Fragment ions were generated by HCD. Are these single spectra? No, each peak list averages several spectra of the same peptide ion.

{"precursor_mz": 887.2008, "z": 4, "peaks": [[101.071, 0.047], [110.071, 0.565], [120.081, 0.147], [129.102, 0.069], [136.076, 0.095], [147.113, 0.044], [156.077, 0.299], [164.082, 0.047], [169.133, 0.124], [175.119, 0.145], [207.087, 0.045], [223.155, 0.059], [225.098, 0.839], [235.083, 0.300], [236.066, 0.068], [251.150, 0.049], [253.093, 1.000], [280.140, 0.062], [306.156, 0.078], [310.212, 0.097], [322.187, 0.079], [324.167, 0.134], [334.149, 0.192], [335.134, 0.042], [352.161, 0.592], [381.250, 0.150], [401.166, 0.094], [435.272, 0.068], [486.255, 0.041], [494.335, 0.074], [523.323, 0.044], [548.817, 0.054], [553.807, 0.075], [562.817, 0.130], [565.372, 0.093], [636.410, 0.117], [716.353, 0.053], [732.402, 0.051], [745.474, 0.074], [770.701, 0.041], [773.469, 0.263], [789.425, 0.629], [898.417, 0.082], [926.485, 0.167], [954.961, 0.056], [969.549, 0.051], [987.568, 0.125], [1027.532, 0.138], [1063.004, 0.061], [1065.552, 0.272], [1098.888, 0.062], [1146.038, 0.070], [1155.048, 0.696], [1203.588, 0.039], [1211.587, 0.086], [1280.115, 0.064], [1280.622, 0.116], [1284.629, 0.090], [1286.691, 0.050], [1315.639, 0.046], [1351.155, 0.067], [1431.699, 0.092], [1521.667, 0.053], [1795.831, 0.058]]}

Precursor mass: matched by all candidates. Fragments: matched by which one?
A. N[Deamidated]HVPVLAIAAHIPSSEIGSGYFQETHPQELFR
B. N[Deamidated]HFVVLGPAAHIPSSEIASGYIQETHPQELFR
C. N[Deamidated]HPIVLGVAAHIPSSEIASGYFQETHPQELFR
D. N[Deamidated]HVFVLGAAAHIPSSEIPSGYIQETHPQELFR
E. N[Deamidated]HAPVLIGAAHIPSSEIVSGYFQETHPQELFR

Candidate A, N[Deamidated]HVPVLAIAAHIPSSEIGSGYFQETHPQELFR. How many b and y ions match? 24 for A, 8 for B, 11 for C, 10 for D and 10 for E.

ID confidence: 99%
Labelled peaks:
  101.071 immonium Q
  110.071 immonium H
  120.081 immonium F
  136.076 immonium Y
  175.119 y1
  223.155 int. HI-CO
  225.098 a2
  235.083 b2-H2O
  236.066 b2-NH3
  251.150 int. HI
  253.093 b2
  280.140 int. AAH
  310.212 int. PVL
  322.187 y2
  324.167 a3
  334.149 b3-H2O
  335.134 b3-NH3
  352.161 b3
  381.250 int. PVLA
  401.166 int. PSSE
  435.272 y3
  494.335 int. PVLAI
  553.807 b11-H2O^2
  562.817 b11^2
  565.372 int. PVLAIA
  716.353 y11^2
  732.402 b7
  789.425 y6
  898.417 y15^2
  926.485 y7
  954.961 y16^2
  969.549 b10-H2O
  987.568 b10
  1027.532 y8
  1063.004 y18^2
  1065.552 y29^3
  1146.038 y20-H2O^2
  1155.048 y20^2
  1211.587 y21^2
  1280.115 y22^2
  1280.622 y22^2 M+1
  1284.629 y10
  1315.639 y23^2
  1351.155 y24^2
  1431.699 y11
  1795.831 y15